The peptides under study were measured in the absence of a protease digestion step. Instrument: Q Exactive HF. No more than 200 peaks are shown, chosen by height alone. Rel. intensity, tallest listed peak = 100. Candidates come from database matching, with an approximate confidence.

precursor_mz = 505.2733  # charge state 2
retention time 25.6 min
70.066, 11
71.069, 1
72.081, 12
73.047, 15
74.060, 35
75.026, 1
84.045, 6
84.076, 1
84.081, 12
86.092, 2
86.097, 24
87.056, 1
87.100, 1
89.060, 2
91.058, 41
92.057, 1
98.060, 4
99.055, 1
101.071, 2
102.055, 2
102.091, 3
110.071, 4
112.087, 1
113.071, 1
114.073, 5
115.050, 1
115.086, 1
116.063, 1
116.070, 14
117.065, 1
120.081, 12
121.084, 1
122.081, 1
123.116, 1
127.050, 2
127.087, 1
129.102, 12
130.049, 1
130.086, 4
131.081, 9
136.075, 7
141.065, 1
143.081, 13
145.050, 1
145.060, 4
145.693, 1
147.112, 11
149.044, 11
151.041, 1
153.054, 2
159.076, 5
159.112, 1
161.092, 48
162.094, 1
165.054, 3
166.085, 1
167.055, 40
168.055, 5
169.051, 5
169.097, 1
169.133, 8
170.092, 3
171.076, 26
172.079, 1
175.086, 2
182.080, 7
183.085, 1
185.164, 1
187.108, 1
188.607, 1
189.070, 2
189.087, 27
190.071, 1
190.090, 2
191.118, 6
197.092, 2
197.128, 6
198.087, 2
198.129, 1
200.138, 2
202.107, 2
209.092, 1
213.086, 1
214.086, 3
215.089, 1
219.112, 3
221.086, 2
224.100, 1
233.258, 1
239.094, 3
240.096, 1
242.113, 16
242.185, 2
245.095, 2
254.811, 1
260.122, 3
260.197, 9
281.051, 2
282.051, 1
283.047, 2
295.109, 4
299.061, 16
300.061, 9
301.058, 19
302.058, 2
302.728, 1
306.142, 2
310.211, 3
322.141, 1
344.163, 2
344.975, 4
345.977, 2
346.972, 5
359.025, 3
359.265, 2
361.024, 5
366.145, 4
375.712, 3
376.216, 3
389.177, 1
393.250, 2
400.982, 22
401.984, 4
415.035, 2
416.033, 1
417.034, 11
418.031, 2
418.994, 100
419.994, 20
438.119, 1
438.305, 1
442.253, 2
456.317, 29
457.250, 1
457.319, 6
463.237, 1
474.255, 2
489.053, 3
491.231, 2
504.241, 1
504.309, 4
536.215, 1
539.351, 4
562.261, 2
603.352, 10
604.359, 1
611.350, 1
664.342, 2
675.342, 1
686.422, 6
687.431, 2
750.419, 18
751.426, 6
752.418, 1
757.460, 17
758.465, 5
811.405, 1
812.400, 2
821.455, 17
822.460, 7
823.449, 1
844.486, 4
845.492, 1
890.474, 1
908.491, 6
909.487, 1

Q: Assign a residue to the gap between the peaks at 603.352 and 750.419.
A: The gap amounts to 147.067; the matching residue is phenylalanine (F) at residue mass 147.068.

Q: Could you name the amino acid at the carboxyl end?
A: Lysine, symbol K.

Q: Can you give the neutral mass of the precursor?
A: The m/z less the proton mass (1.00728), all multiplied by 2, is 1008.532 Da.

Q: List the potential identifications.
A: TSAFM[Oxidation]PVLK
Match confidence: 0.99

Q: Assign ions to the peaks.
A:
  161.092 a2
  74.060 a1
  456.317 y4
  189.087 b2
  171.076 b2-H2O
  86.097 imm. L/I
  750.419 y6
  757.460 y7-CH4SO
  821.455 y7
  242.113 b3-H2O
  120.081 imm. F
  84.081 imm. K-NH3
  72.081 imm. V
  129.102 y1-H2O
  70.066 imm. P
  147.112 y1
  603.352 y5
  260.197 y2
  822.460 y7 isotope
  686.422 y6-CH4SO
  908.491 y8
  751.426 y6 isotope
  457.319 y4 isotope
  758.465 y7-CH4SO isotope
  844.486 y8-CH4SO
  539.351 y5-CH4SO
  130.086 y1-NH3
  366.145 internal AFM[Oxidation]
  260.122 b3
  375.712 y6 2+
  310.211 internal PVL
  376.216 y6 2+ isotope
  491.231 internal FM[Oxidation]PV
  242.185 y2-H2O
  190.090 b2 isotope
  344.163 internal M[Oxidation]PV
  306.142 internal SAF
  359.265 y3
  687.431 y6-CH4SO isotope
  845.492 y8-CH4SO isotope
  536.215 b5-H2O
  162.094 a2 isotope
  604.359 y5 isotope
  909.487 y8 isotope
  121.084 imm. F isotope
  87.100 imm. L/I isotope
  823.449 y7 2nd isotope
  172.079 b2-H2O isotope
  890.474 y8-H2O
  389.177 b4-H2O
  457.250 internal M[Oxidation]PVL
  71.069 imm. P isotope
  438.305 y4-H2O
  752.418 y6 2nd isotope

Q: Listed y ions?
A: y1, y2, y3, y4, y5, y6, y7 and y8.